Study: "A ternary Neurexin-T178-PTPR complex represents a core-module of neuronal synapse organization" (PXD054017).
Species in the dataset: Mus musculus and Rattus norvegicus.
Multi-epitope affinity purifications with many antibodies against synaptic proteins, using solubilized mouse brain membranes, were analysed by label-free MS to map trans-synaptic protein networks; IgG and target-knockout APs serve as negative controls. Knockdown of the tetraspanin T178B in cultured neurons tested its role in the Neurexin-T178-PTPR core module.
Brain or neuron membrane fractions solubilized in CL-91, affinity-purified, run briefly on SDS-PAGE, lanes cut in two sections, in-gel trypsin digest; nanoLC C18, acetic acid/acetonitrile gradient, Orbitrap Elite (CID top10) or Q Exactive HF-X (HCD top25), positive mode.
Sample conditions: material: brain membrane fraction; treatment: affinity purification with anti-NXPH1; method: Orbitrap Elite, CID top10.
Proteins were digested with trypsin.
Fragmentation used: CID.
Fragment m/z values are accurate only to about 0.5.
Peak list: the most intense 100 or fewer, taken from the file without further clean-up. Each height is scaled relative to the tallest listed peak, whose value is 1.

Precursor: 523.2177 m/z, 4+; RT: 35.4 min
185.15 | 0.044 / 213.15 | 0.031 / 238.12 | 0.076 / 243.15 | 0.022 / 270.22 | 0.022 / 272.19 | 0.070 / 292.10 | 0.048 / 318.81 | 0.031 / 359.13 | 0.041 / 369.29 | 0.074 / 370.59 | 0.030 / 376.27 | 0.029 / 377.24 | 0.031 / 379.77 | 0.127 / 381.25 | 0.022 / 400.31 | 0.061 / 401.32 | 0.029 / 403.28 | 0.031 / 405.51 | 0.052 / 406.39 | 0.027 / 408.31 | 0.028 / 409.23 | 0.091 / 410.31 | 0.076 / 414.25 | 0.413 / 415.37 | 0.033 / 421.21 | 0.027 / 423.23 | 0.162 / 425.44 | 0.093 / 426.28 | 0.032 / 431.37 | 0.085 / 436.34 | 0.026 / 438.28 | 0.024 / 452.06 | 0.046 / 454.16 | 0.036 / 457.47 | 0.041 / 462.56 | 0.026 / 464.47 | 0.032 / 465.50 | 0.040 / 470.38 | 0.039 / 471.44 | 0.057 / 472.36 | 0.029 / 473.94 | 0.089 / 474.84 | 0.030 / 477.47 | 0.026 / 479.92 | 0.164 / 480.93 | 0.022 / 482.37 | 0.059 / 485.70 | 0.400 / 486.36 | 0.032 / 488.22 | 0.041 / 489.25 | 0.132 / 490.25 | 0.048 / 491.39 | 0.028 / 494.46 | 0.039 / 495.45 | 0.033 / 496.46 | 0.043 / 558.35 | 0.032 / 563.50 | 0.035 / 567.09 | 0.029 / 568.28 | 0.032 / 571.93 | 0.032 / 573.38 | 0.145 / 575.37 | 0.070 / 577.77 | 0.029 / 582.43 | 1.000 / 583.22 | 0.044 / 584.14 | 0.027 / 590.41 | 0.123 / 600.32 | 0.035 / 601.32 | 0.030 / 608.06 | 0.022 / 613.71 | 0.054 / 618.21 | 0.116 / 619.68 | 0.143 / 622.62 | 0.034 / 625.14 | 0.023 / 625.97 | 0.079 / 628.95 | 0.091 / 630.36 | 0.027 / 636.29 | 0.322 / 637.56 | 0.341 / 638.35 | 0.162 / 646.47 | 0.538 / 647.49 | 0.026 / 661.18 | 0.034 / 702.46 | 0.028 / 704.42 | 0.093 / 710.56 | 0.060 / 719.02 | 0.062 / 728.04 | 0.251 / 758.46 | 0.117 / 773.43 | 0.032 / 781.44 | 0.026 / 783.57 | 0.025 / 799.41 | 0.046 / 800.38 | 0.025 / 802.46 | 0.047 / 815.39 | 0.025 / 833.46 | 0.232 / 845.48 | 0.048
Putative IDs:
#1 SQGSFEYQDTQDHDYGGR (confidence 0.99)
PTMs: none | Mass error: +0.4 ppm | Matched intensity: 38% | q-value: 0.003 | Precursor neutral mass: 2088.842 Da | Residues whose order the peaks leave open: S1-E6, D9-D12, H13-R18
What each peak is: y6 (704.42), y10++ (582.43), y11++ (646.47), y11+++ (431.37), y12++ (728.04), y12+++ (485.70), b7 (799.41), y10-H2O++ (573.38), b5-H2O (489.25), b6-H2O (618.21), b6 or b11++ (636.29), b7 13C (800.38)